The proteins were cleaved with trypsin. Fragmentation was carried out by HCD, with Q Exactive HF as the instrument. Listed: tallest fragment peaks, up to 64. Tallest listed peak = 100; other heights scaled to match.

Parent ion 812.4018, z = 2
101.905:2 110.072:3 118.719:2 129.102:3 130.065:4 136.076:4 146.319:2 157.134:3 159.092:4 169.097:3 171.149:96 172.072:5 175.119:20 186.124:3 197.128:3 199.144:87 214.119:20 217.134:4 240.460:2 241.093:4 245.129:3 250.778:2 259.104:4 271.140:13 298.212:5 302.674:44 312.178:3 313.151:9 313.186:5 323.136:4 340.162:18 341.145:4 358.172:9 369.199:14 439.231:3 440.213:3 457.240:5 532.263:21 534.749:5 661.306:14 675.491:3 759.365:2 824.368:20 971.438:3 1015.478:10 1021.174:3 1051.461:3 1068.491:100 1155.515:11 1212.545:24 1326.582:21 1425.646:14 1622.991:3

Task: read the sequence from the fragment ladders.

Neutral mass 1622.789 Da (precursor m/z 812.4018, 2+).

y series, C-terminal end first, starting from the mass of water plus a proton (19.018):
y1 175.119: +156.101 = R
y2 312.178: +137.059 = H
y3 369.199: +57.021 = G
y4 532.263: +163.064 = Y
y5 661.306: +129.043 = E
y6 824.368: +163.062 = Y
y7 971.438: +147.070 = F
y8 1068.491: +97.053 = P
y9 1155.515: +87.024 = S
y10 1212.545: +57.030 = G
y11 1326.582: +114.037 = N
y12 1425.646: +99.064 = V
The whole peptide (MH+) lies 198.15 above the last y ion, matching possibly V + V

In the b series, reading runs from the N-terminus and begins at a proton (1.007):
b2 199.144: +198.137 = possibly V + V
b3 298.212: +99.068 = V

Reading, N- to C-terminus: [gap 198.137]VNGSPFYEYGHR (unresolved stretches are given as masses).

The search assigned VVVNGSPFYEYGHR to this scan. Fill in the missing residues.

VV accounts for the 198.137 gap (calc. 198.137).
Whole peptide: calculated 1622.784 Da, measured 1622.789.

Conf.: 99%
Matched peaks: {"175.119": "y1", "312.178": "y2", "369.199": "y3", "532.263": "y4", "661.306": "y5", "824.368": "y6", "971.438": "y7", "1068.491": "y8", "534.749": "y8(2+)", "1155.515": "y9", "1212.545": "y10", "1326.582": "y11", "1425.646": "y12", "199.144": "b2", "298.212": "b3", "1051.461": "y8-NH3", "171.149": "a2", "172.072": "int(NG)", "186.124": "int(VN-CO)", "214.119": "int(VN)", "217.134": "int(PF-CO)", "241.093": "int(NGS-H2O)", "245.129": "int(PF)", "259.104": "int(NGS)", "271.140": "int(VNG)", "313.186": "int(VVN)", "358.172": "int(VNGS)", "110.072": "imm H", "136.076": "imm Y"}